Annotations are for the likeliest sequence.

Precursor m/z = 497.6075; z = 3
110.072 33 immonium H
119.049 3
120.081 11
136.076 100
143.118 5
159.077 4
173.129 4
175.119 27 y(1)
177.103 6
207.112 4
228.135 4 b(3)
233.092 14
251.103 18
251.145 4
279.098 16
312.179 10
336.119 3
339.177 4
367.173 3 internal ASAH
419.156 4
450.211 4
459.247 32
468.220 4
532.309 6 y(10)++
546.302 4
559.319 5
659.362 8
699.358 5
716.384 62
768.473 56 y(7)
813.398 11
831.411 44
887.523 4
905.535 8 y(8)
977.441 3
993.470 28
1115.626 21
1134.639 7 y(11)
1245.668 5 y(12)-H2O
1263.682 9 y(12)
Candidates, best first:
  GGIEASAHPLVGQVR (highly likely)
Monoisotopic mass: 1489.8001 Da | Bonds covered: 6 of 14 | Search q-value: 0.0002 | Precursor neutral mass: 1489.801 Da | Residues whose order the peaks leave open: G1-I3, S6-A7, P9-V14

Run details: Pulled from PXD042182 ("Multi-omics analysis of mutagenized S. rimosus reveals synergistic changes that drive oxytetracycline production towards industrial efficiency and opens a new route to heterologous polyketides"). Taxon: Streptomyces rimosus subsp. rimosus. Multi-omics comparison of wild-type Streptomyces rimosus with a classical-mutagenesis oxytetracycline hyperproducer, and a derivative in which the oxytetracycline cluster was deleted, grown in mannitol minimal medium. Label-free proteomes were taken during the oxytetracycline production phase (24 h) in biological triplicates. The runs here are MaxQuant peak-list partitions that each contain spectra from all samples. Sample conditions: material: cells. Digested with trypsin. Data acquired on Q Exactive HF. The peak lists were processed by MaxQuant, which moves fragments of known charge to their 1+ m/z.